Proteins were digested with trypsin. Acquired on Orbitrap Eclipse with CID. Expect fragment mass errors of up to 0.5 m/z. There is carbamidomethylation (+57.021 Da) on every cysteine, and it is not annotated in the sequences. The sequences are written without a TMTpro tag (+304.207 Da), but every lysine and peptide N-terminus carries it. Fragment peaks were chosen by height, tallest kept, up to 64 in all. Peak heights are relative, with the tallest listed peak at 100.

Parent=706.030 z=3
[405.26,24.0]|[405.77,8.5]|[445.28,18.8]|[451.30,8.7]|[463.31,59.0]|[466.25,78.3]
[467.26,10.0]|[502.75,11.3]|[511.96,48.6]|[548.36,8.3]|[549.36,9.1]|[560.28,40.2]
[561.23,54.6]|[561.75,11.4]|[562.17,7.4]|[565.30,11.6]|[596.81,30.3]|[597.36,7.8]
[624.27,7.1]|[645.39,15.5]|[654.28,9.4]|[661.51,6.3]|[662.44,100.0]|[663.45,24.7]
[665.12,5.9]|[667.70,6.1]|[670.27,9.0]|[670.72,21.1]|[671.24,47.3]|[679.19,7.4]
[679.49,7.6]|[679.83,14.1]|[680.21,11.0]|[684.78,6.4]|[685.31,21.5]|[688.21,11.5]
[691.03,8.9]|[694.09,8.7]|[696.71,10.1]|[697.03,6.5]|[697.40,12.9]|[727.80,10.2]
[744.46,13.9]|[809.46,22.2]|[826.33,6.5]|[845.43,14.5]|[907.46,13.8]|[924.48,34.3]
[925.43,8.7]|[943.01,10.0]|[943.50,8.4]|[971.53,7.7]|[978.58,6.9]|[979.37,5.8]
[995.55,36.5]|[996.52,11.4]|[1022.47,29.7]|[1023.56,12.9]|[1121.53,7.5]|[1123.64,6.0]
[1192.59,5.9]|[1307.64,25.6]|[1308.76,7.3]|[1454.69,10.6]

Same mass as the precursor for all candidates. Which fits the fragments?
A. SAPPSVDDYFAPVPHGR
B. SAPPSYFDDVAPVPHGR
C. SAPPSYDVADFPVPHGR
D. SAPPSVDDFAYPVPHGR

The peptide is SAPPSYDVADFPVPHGR (C). Ion matches (b and y): 9 for A, 10 for B, 18 for C and 9 for D.

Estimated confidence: firm, 99%
What each peak is: 405.26 -> y7^2+, 445.28 -> b2-H2O, 463.31 -> b2, 466.25 -> y4, 467.26 -> y4 13C, 511.96 -> b7^2+, 560.28 -> b3, 561.23 -> b8^2+, 565.30 -> y5, 596.81 -> b9^2+, 645.39 -> y6-NH3 or b10-H2O^2+, 654.28 -> b10^2+, 662.44 -> y6, 663.45 -> y6 13C, 727.80 -> b11^2+, 744.46 -> b5, 809.46 -> y7, 907.46 -> b6, 924.48 -> y8, 925.43 -> y8 13C, 943.01 -> b15^2+, 971.53 -> b16^2+, 978.58 -> y9-NH3, 995.55 -> y9, 996.52 -> y9 13C, 1022.47 -> b7, 1023.56 -> b7 13C, 1121.53 -> b8, 1192.59 -> b9, 1307.64 -> b10, 1308.76 -> b10 13C, 1454.69 -> b11